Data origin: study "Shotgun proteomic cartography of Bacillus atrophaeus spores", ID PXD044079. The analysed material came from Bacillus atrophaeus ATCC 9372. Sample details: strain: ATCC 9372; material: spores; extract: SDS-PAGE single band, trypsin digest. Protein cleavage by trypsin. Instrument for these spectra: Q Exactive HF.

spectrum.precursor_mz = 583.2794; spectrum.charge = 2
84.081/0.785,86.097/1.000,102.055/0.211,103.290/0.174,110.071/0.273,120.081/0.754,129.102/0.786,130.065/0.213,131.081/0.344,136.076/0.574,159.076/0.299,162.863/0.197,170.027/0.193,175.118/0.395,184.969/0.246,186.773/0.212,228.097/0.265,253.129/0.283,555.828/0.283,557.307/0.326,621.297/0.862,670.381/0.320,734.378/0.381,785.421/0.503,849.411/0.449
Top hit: ASSADIDLM[Oxidation]AR [near certain, 99%]
Formula: C46H80N14O19S | Theoretical neutral mass: 1164.5445 Da | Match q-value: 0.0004 | Taxon: Bacillus atrophaeus | Neutral mass: 1164.544 Da | Order not fixed by the main ion series: A1-S2, S3-A4, D7-A10
Identified fragments: L/I immonium = 86.097, a2 = 131.081, b2 = 159.076, y1 = 175.118, b3-H2O = 228.097, y5 = 621.297, y6-CH4SO = 670.381, y6 = 734.378, y7 = 849.411